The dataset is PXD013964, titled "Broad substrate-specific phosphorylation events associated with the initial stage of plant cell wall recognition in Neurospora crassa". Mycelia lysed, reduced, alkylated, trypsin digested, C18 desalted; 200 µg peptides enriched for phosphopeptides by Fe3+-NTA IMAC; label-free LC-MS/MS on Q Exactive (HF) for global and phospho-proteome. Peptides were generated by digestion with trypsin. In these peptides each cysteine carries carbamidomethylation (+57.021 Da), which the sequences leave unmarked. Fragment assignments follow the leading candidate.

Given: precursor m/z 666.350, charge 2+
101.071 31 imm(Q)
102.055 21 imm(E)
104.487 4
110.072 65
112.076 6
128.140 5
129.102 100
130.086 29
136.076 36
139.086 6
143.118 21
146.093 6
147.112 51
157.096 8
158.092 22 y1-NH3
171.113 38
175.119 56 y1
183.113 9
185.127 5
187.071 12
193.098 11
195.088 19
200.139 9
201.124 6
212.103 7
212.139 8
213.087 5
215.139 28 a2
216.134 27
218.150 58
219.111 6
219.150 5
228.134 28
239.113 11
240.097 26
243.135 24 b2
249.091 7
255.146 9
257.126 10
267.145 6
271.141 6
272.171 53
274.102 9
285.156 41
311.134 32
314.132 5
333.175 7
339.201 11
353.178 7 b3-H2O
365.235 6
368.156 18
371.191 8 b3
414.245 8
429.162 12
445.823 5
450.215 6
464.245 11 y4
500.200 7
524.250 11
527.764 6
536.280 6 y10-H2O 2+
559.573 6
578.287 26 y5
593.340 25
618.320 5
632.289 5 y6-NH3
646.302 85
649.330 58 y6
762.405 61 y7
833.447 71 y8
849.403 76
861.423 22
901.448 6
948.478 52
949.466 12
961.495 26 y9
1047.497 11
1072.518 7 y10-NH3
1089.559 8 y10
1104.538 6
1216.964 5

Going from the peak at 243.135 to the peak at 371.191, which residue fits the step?
They sit 128.056 apart, and that matches glutamine (Q) (residue mass 128.059).

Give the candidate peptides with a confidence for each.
{"LEQQALANSTTR": 0.99}

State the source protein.
E3 ubiquitin-protein ligase bre1 (upl-1, Q7S304), residues 238 to 249; number of other genes with the same peptide: 1.